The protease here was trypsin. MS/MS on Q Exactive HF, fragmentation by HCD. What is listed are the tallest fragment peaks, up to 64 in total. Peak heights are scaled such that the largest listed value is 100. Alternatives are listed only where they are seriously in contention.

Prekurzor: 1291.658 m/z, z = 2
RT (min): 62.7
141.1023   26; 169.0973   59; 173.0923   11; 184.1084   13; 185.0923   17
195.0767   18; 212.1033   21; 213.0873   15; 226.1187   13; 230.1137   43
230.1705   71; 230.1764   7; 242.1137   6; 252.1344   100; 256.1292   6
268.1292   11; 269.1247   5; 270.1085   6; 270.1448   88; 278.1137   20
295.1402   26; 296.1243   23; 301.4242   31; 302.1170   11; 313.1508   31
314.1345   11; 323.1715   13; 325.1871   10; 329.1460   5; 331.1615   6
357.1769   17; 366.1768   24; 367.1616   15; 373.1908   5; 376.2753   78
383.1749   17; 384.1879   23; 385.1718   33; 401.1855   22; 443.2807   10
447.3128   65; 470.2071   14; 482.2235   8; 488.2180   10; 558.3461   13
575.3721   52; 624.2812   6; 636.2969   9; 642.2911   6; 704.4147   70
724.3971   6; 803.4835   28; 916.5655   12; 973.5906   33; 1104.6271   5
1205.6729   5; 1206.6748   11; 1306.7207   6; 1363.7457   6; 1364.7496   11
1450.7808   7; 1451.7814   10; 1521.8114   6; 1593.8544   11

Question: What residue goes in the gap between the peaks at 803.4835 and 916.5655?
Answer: The gap equals 113.0820 and corresponds to leucine or isoleucine (L/I), which has a residue mass of 113.0841.

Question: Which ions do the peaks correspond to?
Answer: 376.2753 (y1); 447.3128 (y2); 575.3721 (y3); 704.4147 (y4); 803.4835 (y5); 916.5655 (y6); 973.5906 (y7); 1104.6271 (y8); 1205.6729 (y9); 1306.7207 (y10); 1363.7457 (y11); 1450.7808 (y12); 1521.8114 (y13); 230.1137 (b2); 331.1615 (b3); 558.3461 (y3-17); 212.1033 (b2-18); 213.0873 (b2-17); 313.1508 (b3-18); 314.1345 (b3-17); 384.1879 (b4-18); 385.1718 (b4-17); 482.2235 (b5-17); 141.1023 (internal AP-28); 169.0973 (internal AP); 173.0923 (internal TA); 252.1344 (internal TAP-18); 270.1448 (internal TAP); 329.1460 (internal EQA); 357.1769 (internal VEQ); 401.1855 (internal PATM); 488.2180 (internal PATMS); 230.1705 (cleaved tag); 1451.7814 (y12 13C)

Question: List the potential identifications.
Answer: QTTAPATMSTAASGTTMGLVEQAK[TMT6plex] (confident)

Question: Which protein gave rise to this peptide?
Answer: Calcium/calmodulin-dependent protein kinase type II subunit beta (Camk2b, P28652), residues 319 to 342.

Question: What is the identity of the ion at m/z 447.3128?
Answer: mz=447.3128; ion=y2; description=the last 2 residues (AK), charge 1+

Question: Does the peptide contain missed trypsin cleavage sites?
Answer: No missed cleavages.